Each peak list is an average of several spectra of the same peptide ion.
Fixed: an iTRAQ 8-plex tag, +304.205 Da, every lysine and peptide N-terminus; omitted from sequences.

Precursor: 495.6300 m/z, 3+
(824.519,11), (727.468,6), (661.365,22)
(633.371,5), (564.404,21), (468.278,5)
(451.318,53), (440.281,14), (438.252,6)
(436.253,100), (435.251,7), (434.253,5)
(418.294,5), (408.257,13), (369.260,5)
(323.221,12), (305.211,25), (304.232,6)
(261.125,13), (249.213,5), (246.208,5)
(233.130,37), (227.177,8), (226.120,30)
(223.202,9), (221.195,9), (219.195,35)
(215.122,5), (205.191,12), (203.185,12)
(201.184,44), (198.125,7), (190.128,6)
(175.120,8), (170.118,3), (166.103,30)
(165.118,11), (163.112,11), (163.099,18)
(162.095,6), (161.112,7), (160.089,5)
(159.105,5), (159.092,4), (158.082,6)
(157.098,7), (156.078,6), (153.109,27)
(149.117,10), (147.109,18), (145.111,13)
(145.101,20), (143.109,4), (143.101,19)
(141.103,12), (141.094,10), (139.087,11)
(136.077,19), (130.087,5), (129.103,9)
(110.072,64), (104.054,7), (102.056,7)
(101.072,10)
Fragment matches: 451.318 [y1 +K], 564.404 [y2 +I], 727.468 [y3 +Y], 824.519 [y4 +P], 436.253 [b1 +M], 661.365 [b3 +PQ], 468.278 [y5-NH3^2+], 408.257 [a1], 633.371 [a3], 101.072 [immonium Q], 104.054 [immonium M], 136.077 [immonium Y], 305.211 [tag ion]
Proposed peptides:
1. MPQPYIK | confident, 99%
Chemical formula: C55[13C]14H113N15[15N]2O16S
Monoisotopic mass: 1483.8682 Da
Backbone bonds with an ion: 5 of 6

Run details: The biological material was derived from Escherichia coli. Fragmentation method: HCD.